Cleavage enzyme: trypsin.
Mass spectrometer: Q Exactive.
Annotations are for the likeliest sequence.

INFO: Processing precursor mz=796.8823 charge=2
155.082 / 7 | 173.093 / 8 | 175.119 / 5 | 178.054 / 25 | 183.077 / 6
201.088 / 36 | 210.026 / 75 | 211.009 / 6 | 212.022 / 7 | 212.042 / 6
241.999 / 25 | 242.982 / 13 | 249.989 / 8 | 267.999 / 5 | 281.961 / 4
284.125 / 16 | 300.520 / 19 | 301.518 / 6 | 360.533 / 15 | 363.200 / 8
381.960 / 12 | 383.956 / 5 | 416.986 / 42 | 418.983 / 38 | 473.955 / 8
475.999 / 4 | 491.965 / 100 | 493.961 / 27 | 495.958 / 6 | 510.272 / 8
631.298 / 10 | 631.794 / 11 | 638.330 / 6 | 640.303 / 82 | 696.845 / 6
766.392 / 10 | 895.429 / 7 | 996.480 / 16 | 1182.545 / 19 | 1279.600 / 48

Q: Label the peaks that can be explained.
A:
- 175.119: y1+ +R
- 363.200: y3+ +ST
- 510.272: y4+ +F
- 638.330: y5+ +Q
- 766.392: y6+ +Q
- 895.429: y7+ +E
- 996.480: y8+ +T
- 1182.545: y10+ +GE
- 1279.600: y11+ +P
- 640.303: y11++
- 696.845: y12++ +L
- 201.088: b2+ +EA
- 631.298: y11-H2O++
- 631.794: y11-NH3++
- 183.077: b2-H2O+
- 173.093: a2+
- 284.125: int PGE

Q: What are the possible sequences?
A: EALPGETEQQFSTR
Estimated confidence: 0.99

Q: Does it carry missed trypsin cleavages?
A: No missed sites.

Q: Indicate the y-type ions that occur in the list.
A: y1, y3, y4, y5, y6, y7, y8, y10, y11 and y12.

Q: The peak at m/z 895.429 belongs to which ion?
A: m/z: 895.429 | Ion: y7+ | Description: the last 7 residues (EQQFSTR), charge 1+